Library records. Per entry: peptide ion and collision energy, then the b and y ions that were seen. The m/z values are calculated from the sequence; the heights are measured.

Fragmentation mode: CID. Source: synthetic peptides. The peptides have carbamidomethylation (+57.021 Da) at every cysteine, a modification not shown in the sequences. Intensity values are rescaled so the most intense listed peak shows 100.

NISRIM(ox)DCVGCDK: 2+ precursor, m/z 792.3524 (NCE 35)
228.1343 1 b2
262.1397 2 y2
315.1663 2 b3
366.1971 2 b6^2+
369.6491 1 y6^2+
422.1704 5 y3
423.7105 3 b7^2+
427.1626 1 y7^2+
471.2674 3 b4
479.1919 11 y4
553.2601 2 b9^2+
578.2603 4 y5
584.3515 3 b5
635.2729 6 y10^2+
678.7889 9 y11^2+
719.2996 8 b12^2+
731.3868 9 b6
735.3309 6 y12^2+
738.2909 100 y6
846.4138 29 b7
853.3179 4 y7
1000.3533 3 y8
1006.4445 8 b8
1105.5128 11 b9
1113.4374 3 y9
1162.5343 2 b10
1269.5385 1 y10
1322.5649 3 b11
1437.5919 10 b12

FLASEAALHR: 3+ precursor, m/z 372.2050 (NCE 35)
175.1190 1 y1
213.1346 1 y3^2+
248.6532 1 y4^2+
261.1598 14 b2
284.1717 1 y5^2+
312.1779 1 y2
332.1969 1 b3
348.6930 1 y6^2+
392.2090 5 y7^2+
425.2619 1 y3
427.7276 100 y8^2+
470.7480 1 b9^2+
484.2696 8 y9^2+
496.2990 1 y4
548.2715 1 b5
567.3362 1 y5
619.3086 1 b6
690.3457 1 b7
696.3787 1 y6
783.4108 1 y7
803.4298 1 b8
854.4479 1 y8

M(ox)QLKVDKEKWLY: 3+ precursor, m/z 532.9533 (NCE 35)
182.0812 13 y1
259.1438 2 b4^2+
276.1013 4 b2
295.1652 4 y2
305.1734 1 y4^2+
308.6780 1 b5^2+
366.1915 2 b6^2+
369.6947 1 y5^2+
389.1853 6 b3
430.2390 4 b7^2+
481.2445 5 y3
491.2556 13 y7^2+
494.7602 4 b8^2+
517.2803 1 b4
540.7899 4 y8^2+
558.8077 9 b9^2+
609.3395 5 y4
616.3487 3 b5
651.8474 6 b10^2+
708.3894 100 b11^2+
725.4086 6 y11^2+
731.3756 12 b6
738.3821 8 y5
859.4706 1 b7
866.4771 4 y6
981.5040 1 y7
988.5132 1 b8
1080.5724 1 y8
1116.6082 1 b9
1208.6674 1 y9

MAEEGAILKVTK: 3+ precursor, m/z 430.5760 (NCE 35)
147.1128 1 y1
174.1181 1 y3^2+
203.0849 10 b2
238.1656 1 y4^2+
248.1605 1 y2
294.7076 1 y5^2+
332.1275 2 b3
347.2289 1 y3
351.2496 1 y6^2+
386.7682 1 y7^2+
415.2789 6 y8^2+
461.1701 1 b4
472.2495 1 b9^2+
475.3239 1 y4
479.8002 8 y9^2+
518.1915 1 b5
544.3215 46 y10^2+
579.8401 100 y11^2+
588.4079 2 y5
589.2286 2 b6
701.4920 1 y6
702.3127 1 b7
772.5291 1 y7
815.3968 1 b8
829.5505 1 y8
958.5931 1 y9
1042.5602 1 b10

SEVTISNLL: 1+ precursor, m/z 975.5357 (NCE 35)
316.1503 1 b3
359.2289 1 y3
417.1980 1 b4
446.2609 2 y4
530.2820 8 b5
559.3450 4 y5
617.3141 4 b6
660.3926 8 y6
731.3570 9 b7
759.4611 4 y7
844.4411 100 b8
888.5037 1 y8

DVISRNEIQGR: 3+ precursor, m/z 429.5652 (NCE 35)
175.1190 1 y1
180.6031 1 y3^2+
215.1026 12 b2
232.1404 1 y2
237.1452 1 y4^2+
286.1635 1 b5^2+
301.6665 1 y5^2+
328.1867 2 b3
343.1850 1 b6^2+
358.6879 4 y6^2+
360.1990 6 y3
407.7063 3 b7^2+
415.2187 1 b4
436.7385 1 y7^2+
464.2484 5 b8^2+
473.2831 2 y4
480.2545 13 y8^2+
528.2776 4 b9^2+
536.7965 100 y9^2+
556.7884 1 b10^2+
571.3198 1 b5
586.3307 1 y10^2+
602.3256 1 y5
685.3628 1 b6
716.3686 1 y6
814.4053 1 b7
927.4894 1 b8

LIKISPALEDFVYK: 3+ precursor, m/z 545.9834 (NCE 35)
155.5917 1 y2^2+
178.1388 1 b3^2+
205.1259 1 y3^2+
227.1754 15 b2
278.1969 1 b5^2+
310.1761 39 y2
326.7232 5 b6^2+
336.1736 1 y5^2+
355.2704 5 b3
362.2418 36 b7^2+
400.6949 6 y6^2+
409.2445 24 y3
418.7838 62 b8^2+
457.2369 45 y7^2+
468.3544 6 b4
483.3051 28 b9^2+
540.8186 2 b10^2+
555.3865 16 b5
556.3130 17 y4
584.7979 4 y10^2+
614.3528 7 b11^2+
641.3399 6 y11^2+
652.4392 70 b6
663.8870 12 b12^2+
671.3399 60 y5
705.3874 58 y12^2+
723.4763 85 b7
745.4187 19 b13^2+
761.9294 13 y13^2+
800.3825 100 y6
836.5604 16 b8
913.4666 28 y7
965.6030 1 b9
984.5037 3 y8
1080.6299 1 b10
1081.5564 1 y9
1168.5885 1 y10
1227.6984 1 b11
1281.6725 1 y11
1326.7667 1 b12